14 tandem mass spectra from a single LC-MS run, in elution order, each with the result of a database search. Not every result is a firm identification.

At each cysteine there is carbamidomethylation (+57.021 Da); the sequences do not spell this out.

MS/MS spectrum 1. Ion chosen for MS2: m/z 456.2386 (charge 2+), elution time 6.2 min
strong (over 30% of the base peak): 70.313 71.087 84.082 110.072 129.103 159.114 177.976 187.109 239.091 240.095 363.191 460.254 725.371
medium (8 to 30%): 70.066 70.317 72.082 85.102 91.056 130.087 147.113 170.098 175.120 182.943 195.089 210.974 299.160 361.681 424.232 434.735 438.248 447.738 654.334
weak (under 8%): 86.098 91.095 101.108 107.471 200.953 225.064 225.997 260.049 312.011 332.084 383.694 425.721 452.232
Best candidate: SVAGHPTSR
Estimated confidence: medium, 80%
Not ruled out: none
Assignments:
  175.12 y1
  460.25 y4
  299.16 y5++
  654.33 y6
  725.37 y7
  363.19 y7++
  187.11 b2
  452.23 b5
  159.11 a2
  424.23 a5
  195.09 GH internal
  70.07 immonium P
  72.08 immonium V
  110.07 immonium H

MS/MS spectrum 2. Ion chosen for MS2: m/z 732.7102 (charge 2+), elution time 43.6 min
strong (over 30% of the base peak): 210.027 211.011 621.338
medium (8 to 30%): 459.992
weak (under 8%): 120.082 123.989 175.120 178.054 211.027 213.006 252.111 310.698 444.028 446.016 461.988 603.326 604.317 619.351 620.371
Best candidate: not identified

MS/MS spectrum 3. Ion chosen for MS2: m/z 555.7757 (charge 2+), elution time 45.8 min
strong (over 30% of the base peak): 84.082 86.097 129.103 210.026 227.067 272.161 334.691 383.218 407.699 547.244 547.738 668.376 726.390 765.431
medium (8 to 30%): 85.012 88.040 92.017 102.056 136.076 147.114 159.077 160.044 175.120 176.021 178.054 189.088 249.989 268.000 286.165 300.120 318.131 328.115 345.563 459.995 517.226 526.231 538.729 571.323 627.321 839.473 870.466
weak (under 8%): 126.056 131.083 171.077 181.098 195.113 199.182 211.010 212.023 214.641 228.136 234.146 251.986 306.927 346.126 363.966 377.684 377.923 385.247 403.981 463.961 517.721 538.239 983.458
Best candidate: [Acetyl]-SDTPPPTTPR
Estimated confidence: low, 60%
Not ruled out: none
Assignments:
  175.12 y1
  571.32 y5
  286.17 y5++
  668.38 y6
  334.69 y6++
  765.43 y7
  383.22 y7++
  346.13 b3
  227.07 b2-H2O
  328.12 b3-H2O
  102.06 a1
  318.13 a3
  88.04 immonium D

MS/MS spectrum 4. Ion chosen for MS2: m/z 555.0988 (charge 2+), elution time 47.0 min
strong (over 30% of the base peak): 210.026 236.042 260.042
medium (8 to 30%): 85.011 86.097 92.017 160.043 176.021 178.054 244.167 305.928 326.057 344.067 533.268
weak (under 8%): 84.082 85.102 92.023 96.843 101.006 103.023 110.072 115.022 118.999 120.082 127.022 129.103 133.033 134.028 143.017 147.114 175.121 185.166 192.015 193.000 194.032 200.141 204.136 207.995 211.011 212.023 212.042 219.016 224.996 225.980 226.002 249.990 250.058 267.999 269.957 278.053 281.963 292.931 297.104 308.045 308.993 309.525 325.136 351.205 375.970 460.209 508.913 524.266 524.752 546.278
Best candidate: no confident match

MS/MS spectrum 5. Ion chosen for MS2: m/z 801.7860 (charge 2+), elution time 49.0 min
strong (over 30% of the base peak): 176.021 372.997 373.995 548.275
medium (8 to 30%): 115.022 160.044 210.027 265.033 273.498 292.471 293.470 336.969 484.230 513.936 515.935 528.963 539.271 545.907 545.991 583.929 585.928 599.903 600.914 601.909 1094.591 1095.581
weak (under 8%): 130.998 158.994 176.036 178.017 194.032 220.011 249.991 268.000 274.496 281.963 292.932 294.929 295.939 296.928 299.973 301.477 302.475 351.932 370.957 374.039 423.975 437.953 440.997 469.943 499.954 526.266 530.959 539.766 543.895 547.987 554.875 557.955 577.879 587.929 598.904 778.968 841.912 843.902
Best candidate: no peptide assigned

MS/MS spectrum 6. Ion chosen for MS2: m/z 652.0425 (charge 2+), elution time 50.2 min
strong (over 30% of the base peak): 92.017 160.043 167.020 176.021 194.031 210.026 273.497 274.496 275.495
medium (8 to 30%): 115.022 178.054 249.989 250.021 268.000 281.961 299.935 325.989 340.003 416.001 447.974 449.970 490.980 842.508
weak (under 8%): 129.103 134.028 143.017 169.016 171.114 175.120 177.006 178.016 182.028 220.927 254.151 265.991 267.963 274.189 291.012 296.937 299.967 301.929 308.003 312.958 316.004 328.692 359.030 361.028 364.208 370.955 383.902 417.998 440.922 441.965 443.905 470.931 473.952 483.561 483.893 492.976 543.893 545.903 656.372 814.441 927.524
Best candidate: unidentified

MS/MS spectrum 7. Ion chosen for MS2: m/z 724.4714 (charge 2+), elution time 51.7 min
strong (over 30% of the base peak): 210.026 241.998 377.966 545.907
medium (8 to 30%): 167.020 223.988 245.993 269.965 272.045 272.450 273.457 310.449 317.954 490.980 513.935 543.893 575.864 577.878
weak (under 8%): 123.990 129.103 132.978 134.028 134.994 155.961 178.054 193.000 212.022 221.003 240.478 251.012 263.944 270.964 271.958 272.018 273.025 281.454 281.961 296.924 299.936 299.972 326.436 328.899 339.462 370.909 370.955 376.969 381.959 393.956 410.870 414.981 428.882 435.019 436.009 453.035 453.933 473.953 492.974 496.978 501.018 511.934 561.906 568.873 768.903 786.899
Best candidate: no reliable match

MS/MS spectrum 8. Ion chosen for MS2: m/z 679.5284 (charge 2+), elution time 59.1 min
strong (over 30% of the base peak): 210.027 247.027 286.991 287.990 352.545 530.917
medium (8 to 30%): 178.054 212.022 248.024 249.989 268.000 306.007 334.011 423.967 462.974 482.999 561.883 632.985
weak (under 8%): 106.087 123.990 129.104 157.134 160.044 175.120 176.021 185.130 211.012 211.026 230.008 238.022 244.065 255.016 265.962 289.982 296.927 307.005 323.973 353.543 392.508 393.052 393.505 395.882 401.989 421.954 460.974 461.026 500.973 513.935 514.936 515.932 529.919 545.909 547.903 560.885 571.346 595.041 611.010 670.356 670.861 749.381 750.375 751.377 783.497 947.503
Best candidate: no confident match

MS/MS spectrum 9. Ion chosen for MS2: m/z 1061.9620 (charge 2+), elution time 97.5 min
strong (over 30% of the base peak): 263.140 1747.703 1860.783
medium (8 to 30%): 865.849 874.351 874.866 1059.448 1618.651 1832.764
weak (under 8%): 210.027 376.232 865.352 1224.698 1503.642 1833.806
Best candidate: SGGQGGGGMGGGGSRDLDDEIPF
Estimated confidence: low, 60%
Not ruled out: none
Assignments:
  263.14 y2
  1503.64 b18
  1618.65 b19
  1747.70 b20
  874.35 b20++
  1860.78 b21
  865.35 b20-H2O++
  865.85 b20-NH3++

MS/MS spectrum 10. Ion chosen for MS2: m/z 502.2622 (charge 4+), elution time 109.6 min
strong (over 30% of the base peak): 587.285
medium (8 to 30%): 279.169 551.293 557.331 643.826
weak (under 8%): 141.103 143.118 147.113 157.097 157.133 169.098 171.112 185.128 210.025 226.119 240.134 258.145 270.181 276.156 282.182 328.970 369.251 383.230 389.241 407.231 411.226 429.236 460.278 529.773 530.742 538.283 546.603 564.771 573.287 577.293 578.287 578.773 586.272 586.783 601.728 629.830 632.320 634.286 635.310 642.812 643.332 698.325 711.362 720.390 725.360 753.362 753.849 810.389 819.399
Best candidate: not identified

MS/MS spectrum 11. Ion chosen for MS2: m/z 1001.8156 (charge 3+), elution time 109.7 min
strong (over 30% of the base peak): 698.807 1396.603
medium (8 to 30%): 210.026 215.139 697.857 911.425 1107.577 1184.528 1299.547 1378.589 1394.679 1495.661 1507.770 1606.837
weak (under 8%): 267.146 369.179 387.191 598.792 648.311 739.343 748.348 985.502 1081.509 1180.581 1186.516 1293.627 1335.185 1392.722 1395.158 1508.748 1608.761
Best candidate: not identified

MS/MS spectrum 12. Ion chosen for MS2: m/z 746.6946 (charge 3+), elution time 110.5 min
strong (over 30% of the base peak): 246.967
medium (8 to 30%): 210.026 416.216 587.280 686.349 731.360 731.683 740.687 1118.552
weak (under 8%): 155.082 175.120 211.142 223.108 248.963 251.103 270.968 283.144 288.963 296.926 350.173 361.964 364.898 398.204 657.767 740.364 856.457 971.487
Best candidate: QSKDEIFNSAFDGIVGNPDGK
Estimated confidence: fairly high, 90%
Not ruled out: none
Molecular formula: C97H148N26O35; Calculated monoisotopic mass: 2237.0600 Da; Mass error: +0.9 ppm; Cleavages seen: 6 of 20
Assignments:
  416.22 y4
  587.28 y6
  686.35 y7
  856.46 y9
  971.49 y10
  1118.55 y11
  398.20 y4-H2O
  740.69 precursor-H2O+++

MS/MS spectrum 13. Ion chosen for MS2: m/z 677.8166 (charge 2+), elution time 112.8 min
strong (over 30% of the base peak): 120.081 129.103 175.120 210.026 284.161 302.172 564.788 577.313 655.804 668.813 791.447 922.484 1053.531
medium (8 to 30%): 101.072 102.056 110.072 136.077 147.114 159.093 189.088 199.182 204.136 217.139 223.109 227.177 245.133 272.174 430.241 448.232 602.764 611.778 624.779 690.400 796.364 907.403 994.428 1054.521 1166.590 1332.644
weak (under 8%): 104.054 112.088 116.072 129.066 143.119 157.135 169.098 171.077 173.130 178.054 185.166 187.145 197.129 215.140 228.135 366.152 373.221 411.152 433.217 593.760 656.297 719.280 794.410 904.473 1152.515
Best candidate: unidentified
Seems to contain ions of: STLMMTIFGTPR [z=2] - y1 175.12, b2 189.09, y2 272.17, b3 302.17, y3 373.22, y4 430.24, y5 577.31, y7 791.45, y8 922.48

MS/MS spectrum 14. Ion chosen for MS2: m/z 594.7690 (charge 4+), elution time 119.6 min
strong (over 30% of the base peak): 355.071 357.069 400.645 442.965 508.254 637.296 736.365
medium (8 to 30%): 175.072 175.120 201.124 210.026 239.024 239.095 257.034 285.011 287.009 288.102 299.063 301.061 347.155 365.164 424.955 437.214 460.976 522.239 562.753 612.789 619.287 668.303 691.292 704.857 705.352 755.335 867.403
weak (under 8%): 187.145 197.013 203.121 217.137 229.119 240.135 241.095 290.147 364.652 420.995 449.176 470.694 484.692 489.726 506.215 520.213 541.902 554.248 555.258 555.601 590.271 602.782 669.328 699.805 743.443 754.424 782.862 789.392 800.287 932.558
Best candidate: unassigned

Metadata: The enzyme used for digestion was trypsin. The data come from Q Exactive.